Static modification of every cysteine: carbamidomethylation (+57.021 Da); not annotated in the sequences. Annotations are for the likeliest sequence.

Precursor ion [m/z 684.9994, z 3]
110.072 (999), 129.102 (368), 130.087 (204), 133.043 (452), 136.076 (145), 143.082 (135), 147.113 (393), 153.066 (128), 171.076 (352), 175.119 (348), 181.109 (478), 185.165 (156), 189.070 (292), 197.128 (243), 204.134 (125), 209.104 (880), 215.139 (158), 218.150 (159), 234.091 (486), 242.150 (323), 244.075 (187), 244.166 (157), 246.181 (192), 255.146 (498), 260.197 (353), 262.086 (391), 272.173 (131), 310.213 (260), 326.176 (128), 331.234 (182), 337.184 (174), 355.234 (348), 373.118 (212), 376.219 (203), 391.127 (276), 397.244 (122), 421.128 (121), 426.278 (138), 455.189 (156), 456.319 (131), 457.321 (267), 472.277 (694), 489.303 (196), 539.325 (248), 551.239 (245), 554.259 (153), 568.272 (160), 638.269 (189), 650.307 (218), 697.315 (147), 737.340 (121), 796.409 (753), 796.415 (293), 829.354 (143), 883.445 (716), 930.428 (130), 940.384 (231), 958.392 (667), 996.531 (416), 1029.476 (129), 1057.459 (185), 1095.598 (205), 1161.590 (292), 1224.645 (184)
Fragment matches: 147.113 is y1; 246.181 is y2; 539.325 is y5; 796.415 is y7; 883.445 is y8; 996.531 is y9; 1095.598 is y10; 1224.645 is y11; 262.086 is b2; 391.127 is b3; 829.354 is b7; 958.392 is b8; 1057.459 is b9; 129.102 is y1-H2O; 130.087 is y1-NH3; 244.075 is b2-H2O; 373.118 is b3-H2O; 940.384 is b8-H2O; 133.043 is a1; 234.091 is a2; 397.244 is int. VISP; 455.189 is int. TSHE; 551.239 is int. PCGHV; 650.307 is int. PCGHVV; 110.072 is imm(H)
Matches: {"CTEITSHEVISPCGHVVK": 0.99}
Mods: only the fixed ones
Molecular formula: C86H141N25O29S2
Calculated monoisotopic mass: 2051.9768 Da
Cleavages seen: 10 of 17
Measured neutral mass: 2051.976 Da

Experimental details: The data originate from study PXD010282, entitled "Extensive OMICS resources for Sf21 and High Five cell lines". The study's record names Spodoptera frugiperda and Trichoplusia ni. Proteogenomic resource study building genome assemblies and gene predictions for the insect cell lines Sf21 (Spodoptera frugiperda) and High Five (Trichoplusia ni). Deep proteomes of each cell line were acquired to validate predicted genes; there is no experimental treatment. Digest: trypsin. Where isotope peaks gave a fragment's charge, it was converted to its singly charged m/z.